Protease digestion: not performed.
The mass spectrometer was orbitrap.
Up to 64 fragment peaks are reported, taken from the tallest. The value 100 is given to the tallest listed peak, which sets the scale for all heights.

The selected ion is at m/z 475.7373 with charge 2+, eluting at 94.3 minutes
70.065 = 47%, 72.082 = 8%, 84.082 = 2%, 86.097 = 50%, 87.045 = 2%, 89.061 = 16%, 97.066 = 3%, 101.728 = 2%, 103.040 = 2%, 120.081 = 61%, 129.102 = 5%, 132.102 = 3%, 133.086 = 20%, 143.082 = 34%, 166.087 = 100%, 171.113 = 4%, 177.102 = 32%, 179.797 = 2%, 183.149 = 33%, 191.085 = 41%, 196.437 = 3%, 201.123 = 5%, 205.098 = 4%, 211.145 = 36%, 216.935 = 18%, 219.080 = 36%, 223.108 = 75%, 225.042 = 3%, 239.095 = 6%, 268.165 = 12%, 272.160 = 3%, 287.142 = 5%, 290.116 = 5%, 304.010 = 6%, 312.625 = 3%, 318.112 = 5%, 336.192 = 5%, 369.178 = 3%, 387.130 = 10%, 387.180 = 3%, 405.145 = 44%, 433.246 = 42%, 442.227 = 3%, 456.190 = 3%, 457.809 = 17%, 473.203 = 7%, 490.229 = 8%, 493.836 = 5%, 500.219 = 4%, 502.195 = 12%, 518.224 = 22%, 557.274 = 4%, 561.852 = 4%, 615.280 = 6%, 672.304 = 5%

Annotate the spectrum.
166.087 is y1, 223.108 is y2, 336.192 is y3, 433.246 is y4, 219.080 is b2, 290.116 is b3, 405.145 is b4, 518.224 is b5, 615.280 is b6, 205.098 is y2-H2O, 387.130 is b4-H2O, 500.219 is b5-H2O, 191.085 is a2, 171.113 is LG internal, 183.149 is IP-CO internal, 211.145 is IP internal, 268.165 is PLG internal, 318.112 is MAD internal, 70.065 is imm. P, 86.097 is imm. L/I, 120.081 is imm. F

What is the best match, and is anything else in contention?
1. SMADIPLGF [secure]

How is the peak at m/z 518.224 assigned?
For m/z 518.224, the assignment is b5: the first 5 residues (SMADI), charge 1+.